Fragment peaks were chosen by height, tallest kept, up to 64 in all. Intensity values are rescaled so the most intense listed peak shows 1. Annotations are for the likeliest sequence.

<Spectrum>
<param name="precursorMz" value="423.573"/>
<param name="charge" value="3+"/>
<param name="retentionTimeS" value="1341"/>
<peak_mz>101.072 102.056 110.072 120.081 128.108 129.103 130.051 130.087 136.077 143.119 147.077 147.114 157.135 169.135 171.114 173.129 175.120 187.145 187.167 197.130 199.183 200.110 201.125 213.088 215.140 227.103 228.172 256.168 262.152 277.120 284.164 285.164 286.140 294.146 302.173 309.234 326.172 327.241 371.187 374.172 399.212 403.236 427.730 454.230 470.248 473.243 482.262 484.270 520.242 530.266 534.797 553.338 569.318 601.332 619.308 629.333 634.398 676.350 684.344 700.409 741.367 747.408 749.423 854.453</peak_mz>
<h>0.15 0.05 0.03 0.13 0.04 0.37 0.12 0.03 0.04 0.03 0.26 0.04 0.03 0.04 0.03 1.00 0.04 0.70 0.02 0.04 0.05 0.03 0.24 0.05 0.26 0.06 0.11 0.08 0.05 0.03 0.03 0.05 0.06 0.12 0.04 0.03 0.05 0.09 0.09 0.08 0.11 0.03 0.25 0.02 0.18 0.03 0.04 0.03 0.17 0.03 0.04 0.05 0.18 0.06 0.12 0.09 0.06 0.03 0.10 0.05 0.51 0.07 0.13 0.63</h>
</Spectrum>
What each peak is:
- immonium H, 110.072
- internal LG-CO, 143.119
- internal LG, 171.114
- a2, 173.129
- y1, 175.120
- internal TI-CO, 187.145
- internal TI-H2O, 197.130
- y3 2+, 200.110
- b2, 201.125
- internal TI, 215.140
- y2, 262.152
- b3-H2O, 284.164
- y5 2+, 285.164
- internal LGD, 286.140
- b3, 302.173
- y7 2+, 371.187
- y3, 399.212
- y8 2+, 427.730
- y4, 470.248
- y9 2+, 484.270
- y10 2+, 534.797
- y5, 569.318
- y6, 684.344
- y7, 741.367
- y8, 854.453
Best candidate: TVTILGDVAHSR (0.99)
Calculated mass: 1267.6884 Da | Matched intensity: 61% | Cleavages seen: 10 of 11 | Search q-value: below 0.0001 | Protein: Aspartate carbamoyltransferase (pyrB, A0A4P6HX06) | Residues: 159-170 | Neutral mass: 1267.697 Da | Stretches of unproven order: T1-V2
Probable second peptide in the scan: VKVPEFQ, 2+, precursor 423.74. Ions: y1 147.077, b2 228.172, y2 294.146, b3 327.241, y4 520.242, b5 553.338, y5 619.308, b6 700.409, y6 747.408

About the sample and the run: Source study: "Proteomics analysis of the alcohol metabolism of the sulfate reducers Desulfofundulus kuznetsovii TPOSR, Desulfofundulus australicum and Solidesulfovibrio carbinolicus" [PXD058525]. Conditions of this sample: material: cells; genotype: wild type; treatment: electron donor: methanol; dose: 20 mM; medium: sulfate basal medium with cobalt and vitamin B12; time: mid-exponential phase. Digestion enzyme: trypsin. Fragment spectra were generated by HCD and measured on Orbitrap Exploris 480.